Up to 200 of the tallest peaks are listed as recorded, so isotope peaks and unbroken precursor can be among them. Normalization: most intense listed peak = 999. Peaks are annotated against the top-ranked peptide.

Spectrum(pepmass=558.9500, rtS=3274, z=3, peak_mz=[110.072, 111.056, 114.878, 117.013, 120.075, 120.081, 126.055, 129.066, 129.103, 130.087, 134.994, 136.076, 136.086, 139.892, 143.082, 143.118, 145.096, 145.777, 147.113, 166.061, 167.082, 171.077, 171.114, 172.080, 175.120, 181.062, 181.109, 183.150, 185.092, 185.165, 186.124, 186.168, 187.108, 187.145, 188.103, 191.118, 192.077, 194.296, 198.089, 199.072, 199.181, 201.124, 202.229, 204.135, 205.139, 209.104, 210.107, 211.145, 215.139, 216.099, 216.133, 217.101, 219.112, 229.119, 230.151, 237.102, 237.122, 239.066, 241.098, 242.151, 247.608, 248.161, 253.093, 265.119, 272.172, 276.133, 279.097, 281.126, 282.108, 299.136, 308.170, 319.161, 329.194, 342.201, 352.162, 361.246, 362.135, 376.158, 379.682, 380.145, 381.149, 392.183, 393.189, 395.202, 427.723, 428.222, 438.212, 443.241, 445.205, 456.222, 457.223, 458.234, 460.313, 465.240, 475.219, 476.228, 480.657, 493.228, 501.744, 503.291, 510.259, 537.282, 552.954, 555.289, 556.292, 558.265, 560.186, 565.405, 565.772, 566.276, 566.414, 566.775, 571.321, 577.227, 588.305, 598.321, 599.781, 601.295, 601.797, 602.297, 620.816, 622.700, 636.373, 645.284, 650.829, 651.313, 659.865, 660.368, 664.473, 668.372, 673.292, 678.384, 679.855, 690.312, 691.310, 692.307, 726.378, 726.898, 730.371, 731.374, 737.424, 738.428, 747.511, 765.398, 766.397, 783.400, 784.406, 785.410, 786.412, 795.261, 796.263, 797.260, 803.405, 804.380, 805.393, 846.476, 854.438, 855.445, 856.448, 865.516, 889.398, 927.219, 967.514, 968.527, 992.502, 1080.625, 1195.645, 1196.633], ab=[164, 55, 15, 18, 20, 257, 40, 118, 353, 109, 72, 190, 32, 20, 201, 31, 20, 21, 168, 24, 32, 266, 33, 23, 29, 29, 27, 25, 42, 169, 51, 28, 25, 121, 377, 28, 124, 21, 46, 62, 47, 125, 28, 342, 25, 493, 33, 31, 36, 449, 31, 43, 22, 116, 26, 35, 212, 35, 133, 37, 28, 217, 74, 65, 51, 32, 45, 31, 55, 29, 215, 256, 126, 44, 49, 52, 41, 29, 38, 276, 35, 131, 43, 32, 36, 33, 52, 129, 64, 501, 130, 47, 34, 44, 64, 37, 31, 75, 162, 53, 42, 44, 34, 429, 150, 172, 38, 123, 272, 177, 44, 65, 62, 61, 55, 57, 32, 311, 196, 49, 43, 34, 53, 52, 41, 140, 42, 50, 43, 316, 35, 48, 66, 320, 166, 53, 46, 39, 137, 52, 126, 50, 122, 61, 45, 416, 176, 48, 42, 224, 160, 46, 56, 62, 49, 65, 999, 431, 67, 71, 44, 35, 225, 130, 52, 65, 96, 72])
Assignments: 147.113 = y1 +K | 204.135 = y2 +G | 319.161 = y3 +D | 456.222 = y4 +H | 555.289 = y5 +V | 668.372 = y6 +I | 783.400 = y7 +N[Deamidated] | 854.438 = y8 +A | 427.723 = y8++ | 967.514 = y9 +I | 1195.645 = y11 +DL | 598.321 = y11++ | 679.855 = y12++ +Y | 730.371 = y13++ +T | 216.099 = b2 +NT | 129.103 = y1-H2O | 130.087 = y1-NH3 | 186.124 = y2-H2O | 187.108 = y2-NH3 | 438.212 = y4-H2O | 537.282 = y5-H2O | 765.398 = y7-H2O | 198.089 = b2-H2O | 199.072 = b2-NH3 | 299.136 = b3-H2O | 577.227 = b5-H2O | 690.312 = b6-H2O | 803.405 = b7-H2O | 804.380 = b7-NH3 | 188.103 = a2 | 552.954 = prec-H2O+++ | 201.124 = DL-CO internal | 229.119 = DL internal | 237.122 = TY-CO internal | 253.093 = HD internal | 265.119 = TY internal | 279.097 = YD internal | 342.201 = DLI internal | 352.162 = VHD internal | 362.135 = TYD-H2O internal | 380.145 = TYD internal | 392.183 = YDL internal | 493.228 = TYDL internal | 110.072 = Imm-H | 136.076 = Imm-Y | 205.139 = y2 isotope | 217.101 = b2 isotope | 381.149 = TYD internal isotope | 393.189 = YDL internal isotope | 428.222 = y8++ isotope | 457.223 = y4 isotope | 556.292 = y5 isotope | 691.310 = b6-H2O isotope | 692.307 = b6-H2O 2nd isotope | 766.397 = y7-H2O isotope | 784.406 = y7 isotope | 785.410 = y7 2nd isotope | 786.412 = y7 3rd isotope | 855.445 = y8 isotope | 856.448 = y8 2nd isotope
Top candidate: NTTYDLIAN[Deamidated]IVHDGK [0.99]
Modified residues: deamidation on N9
Chemical formula: C73H115N19O26
Calculated mass: 1673.8261 Da
Precursor error: +1.3 ppm
Matched intensity: 53%
Bond coverage: 12 of 14
Protein: Ubiquitin carboxyl-terminal hydrolase 39 (USP39, Q53GS9)
Residues: 494-508
Residues the ladder does not order: N1-T2, D5-L6

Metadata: The sample comes from Homo sapiens. Cleavage enzyme: trypsin. Fragmentation method: HCD.